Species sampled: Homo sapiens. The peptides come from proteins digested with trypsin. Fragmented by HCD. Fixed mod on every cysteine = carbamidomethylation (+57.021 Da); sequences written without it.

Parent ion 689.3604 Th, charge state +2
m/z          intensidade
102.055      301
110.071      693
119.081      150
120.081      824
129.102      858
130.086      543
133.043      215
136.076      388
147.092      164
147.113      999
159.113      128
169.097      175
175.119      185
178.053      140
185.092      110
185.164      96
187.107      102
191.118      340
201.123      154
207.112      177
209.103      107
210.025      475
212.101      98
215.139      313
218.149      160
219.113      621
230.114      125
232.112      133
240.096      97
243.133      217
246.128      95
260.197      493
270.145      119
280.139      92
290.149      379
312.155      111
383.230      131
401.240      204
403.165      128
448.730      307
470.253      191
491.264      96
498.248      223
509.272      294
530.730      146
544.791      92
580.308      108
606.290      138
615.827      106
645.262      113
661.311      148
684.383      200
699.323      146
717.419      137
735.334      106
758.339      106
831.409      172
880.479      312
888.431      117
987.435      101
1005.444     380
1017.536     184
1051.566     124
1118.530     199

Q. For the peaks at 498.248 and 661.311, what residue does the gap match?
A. Delta = 163.063; match: tyrosine (Y) (residue mass 163.063).

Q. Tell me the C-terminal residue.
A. K (lysine).

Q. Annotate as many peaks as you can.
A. 147.113 y1 | 260.197 y2 | 717.419 y6 | 880.479 y7 | 1017.536 y8 | 509.272 y8++ | 544.791 y9++ | 580.308 y10++ | 615.827 y11++ | 219.113 b2 | 290.149 b3 | 498.248 b5 | 661.311 b6 | 1005.444 b9 | 1118.530 b10 | 129.102 y1-H2O | 130.086 y1-NH3 | 987.435 b9-H2O | 191.118 a2 | 470.253 a5 | 209.103 int(AH) | 215.139 int(EI-CO) | 243.133 int(EI) | 280.139 int(AAH) | 102.055 imm E | 110.071 imm H | 120.081 imm F | 136.076 imm Y

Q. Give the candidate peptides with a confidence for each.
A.
  FAAAHYNTEILK (near certain, 99%)

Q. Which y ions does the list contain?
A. y1, y2, y6, y7, y8, y9, y10 and y11.

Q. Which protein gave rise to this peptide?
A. Vascular endothelial growth factor C (VEGFC, P49767), residues 109 to 120.

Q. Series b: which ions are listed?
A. b2, b3, b5, b6, b9 and b10.